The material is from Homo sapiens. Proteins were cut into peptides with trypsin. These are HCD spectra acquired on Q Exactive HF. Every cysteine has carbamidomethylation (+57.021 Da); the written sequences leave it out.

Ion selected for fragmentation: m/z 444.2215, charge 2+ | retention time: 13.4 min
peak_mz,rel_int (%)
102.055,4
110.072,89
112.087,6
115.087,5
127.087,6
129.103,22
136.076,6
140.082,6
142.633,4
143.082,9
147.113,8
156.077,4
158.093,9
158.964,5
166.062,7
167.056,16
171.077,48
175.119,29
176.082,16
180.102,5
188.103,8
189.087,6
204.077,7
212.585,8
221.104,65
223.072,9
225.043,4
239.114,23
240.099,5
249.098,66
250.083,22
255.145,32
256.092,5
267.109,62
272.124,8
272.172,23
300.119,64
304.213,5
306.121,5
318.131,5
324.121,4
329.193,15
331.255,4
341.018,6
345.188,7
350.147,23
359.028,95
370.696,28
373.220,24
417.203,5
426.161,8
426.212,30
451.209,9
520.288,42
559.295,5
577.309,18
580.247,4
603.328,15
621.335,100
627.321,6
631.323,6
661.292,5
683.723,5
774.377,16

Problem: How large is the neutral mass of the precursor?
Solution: Neutral mass: 886.428 Da; formula: (m/z − 1.00728) × 2.

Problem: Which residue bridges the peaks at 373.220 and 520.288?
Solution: The step is 147.068; phenylalanine (F) has residue mass 147.068 and matches it.

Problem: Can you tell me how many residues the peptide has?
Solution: 7 residues in total.

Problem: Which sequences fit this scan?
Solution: EHTFTPR
Posterior probability: 0.99
Alternative assignments: none close

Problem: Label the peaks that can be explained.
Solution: y1 (175.119) | y2 (272.172) | y3 (373.220) | y4 (520.288) | y5 (621.335) | b2 (267.109) | y1-NH3 (158.093) | y2-NH3 (255.145) | y5-H2O (603.328) | y6-H2O++ (370.696) | b2-H2O (249.098) | b3-H2O (350.147) | a1 (102.055) | a2 (239.114) | H immonium (110.072) | R-NH3 immonium (112.087)